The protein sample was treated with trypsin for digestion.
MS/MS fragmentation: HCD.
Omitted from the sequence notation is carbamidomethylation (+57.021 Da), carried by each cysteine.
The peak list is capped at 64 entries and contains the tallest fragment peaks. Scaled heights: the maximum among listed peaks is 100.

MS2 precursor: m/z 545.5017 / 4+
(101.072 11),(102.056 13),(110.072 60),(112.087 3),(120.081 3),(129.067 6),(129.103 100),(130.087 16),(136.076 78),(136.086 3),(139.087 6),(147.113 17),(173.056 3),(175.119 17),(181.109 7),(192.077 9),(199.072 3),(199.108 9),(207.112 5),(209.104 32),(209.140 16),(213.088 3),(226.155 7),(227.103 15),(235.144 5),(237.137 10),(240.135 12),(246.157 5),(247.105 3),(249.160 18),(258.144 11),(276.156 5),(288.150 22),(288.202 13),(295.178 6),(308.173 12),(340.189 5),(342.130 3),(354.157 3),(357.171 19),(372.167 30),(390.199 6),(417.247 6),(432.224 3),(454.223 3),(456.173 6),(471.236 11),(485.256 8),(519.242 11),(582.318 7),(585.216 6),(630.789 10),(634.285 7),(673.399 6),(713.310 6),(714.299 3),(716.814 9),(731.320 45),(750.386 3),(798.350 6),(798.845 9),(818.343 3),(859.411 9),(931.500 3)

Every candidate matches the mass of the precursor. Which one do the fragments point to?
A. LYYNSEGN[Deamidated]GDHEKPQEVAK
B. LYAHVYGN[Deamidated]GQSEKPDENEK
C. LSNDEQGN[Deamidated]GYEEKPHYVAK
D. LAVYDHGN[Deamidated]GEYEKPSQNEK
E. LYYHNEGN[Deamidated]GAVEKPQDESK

Select B (LYAHVYGN[Deamidated]GQSEKPDENEK). In terms of matched b and y ions, the counts are 1 for A, 10 for B, 1 for C, 3 for D and 1 for E.

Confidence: 98%
Annotation: 101.072: immonium Q, 102.056: immonium E, 110.072: immonium H, 129.103: y1-H2O, 130.087: y1-NH3, 136.076: immonium Y, 147.113: y1, 249.160: a2, 258.144: y2-H2O, 276.156: y2, 308.173: AHV internal, 342.130: PDE internal, 372.167: YAH internal, 390.199: y3, 456.173: PDEN internal, 471.236: YAHV internal, 485.256: b4, 519.242: y4, 585.216: PDENE internal, 630.789: y11++, 713.310: y6-H2O, 714.299: y6-NH3, 716.814: y13++, 731.320: y6, 798.350: y14++, 798.845: y14++ 13C, 859.411: y7